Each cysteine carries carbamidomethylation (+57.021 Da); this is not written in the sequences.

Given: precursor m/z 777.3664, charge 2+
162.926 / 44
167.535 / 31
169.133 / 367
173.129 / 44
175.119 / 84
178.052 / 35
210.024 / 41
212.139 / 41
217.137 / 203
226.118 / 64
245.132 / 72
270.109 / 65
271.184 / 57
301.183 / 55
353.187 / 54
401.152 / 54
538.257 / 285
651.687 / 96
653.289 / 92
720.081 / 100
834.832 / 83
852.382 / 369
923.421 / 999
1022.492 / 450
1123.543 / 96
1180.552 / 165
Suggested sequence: LMEGTVAAQDEFSR
Posterior probability: 50%
Lower-ranked matches: IMEGTVAAQDEFSR - 50%
Fragment ions, taking the likeliest candidate:
y1	175.12
a2	217.14
b2	245.13
y4	538.26
y5	653.29
y7	852.38
y8	923.42
y9	1022.49
y10	1123.54
y11	1180.55

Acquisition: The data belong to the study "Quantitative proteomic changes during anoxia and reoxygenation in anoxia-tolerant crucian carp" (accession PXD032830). Experimental condition: organism: Carassius carassius. Peptides were produced with trypsin as the protease. Data were collected on Q Exactive.